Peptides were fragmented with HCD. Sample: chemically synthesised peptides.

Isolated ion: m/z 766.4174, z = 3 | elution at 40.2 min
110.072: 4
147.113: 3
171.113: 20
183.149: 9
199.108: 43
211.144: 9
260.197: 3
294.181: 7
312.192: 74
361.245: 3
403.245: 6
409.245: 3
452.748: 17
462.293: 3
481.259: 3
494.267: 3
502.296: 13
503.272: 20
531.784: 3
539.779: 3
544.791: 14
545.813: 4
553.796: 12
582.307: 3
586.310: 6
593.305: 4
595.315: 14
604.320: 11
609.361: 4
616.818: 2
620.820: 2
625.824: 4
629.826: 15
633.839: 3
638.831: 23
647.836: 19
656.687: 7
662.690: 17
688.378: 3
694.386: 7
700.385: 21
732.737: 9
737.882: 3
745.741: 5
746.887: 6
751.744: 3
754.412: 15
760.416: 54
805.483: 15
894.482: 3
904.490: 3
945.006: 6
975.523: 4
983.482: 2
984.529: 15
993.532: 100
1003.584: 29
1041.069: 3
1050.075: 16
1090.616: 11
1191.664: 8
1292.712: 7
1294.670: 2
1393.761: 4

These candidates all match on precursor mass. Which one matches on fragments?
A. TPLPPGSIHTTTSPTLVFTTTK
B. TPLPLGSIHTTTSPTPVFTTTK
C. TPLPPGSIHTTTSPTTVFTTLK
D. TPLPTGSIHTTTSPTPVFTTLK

Answer: D (TPLPTGSIHTTTSPTPVFTTLK).

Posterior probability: 0.99
Peak identities: y1 +K at 147.113, y2 +L at 260.197, y3 +T at 361.245, y4 +T at 462.293, y5 +F at 609.361, y7 +PV at 805.483, y7++ at 403.245, y9 +PT at 1003.584, y9++ at 502.296, y10 +S at 1090.616, y10++ at 545.813, y11 +T at 1191.664, y12 +T at 1292.712, y13 +T at 1393.761, y17++ at 894.482, y18++ +T at 945.006, y19++ +P at 993.532, y19+++ at 662.690, y20++ +L at 1050.075, y20+++ at 700.385, y21+++ +P at 732.737, b2 +TP at 199.108, b3 +L at 312.192, b4 +P at 409.245, b9 at 904.490, b9++ at 452.748, b10++ +T at 503.272, b11++ +T at 553.796, b12++ +T at 604.320, b13 +S at 1294.670, b13++ at 647.836, b15++ +PT at 746.887, y13-H2O++ at 688.378, y19-H2O++ at 984.529, y20-H2O++ at 1041.069, b3-H2O at 294.181, b10-H2O++ at 494.267, b11-H2O++ at 544.791, b12-H2O++ at 595.315, b13-H2O++ at 638.831, b15-H2O++ at 737.882, a2 at 171.113, prec-H2O+++ at 760.416, internal PL-CO at 183.149, internal PL at 211.144, internal PTGSIH at 593.305, immonium H at 110.072